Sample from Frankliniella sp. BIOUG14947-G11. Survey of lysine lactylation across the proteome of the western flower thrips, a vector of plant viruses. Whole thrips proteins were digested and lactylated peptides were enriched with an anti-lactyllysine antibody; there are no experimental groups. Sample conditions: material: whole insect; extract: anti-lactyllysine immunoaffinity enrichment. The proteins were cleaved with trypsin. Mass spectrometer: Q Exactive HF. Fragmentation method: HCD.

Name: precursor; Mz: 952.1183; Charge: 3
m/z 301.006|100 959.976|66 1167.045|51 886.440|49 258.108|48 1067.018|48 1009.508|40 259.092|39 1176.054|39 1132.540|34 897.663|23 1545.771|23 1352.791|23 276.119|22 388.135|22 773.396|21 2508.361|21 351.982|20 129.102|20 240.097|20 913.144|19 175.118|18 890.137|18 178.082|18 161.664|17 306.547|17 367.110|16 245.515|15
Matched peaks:
959.976	b18²⁺
1167.045	b22-H2O²⁺
886.440	b17²⁺
258.108	y2-H2O
1067.018	b20²⁺
1009.508	b19²⁺
259.092	y2-NH3
1176.054	b22²⁺
1132.540	b21²⁺
1545.771	b15
276.119	y2
388.135	y3-NH3
773.396	b15²⁺
Putative peptide: GPVGSK[+72.0211]HFAAIHAEAPEFVDMSVEQE
How sure: 0.40
Alternatives: n/a
Measured neutral mass: 2853.333 Da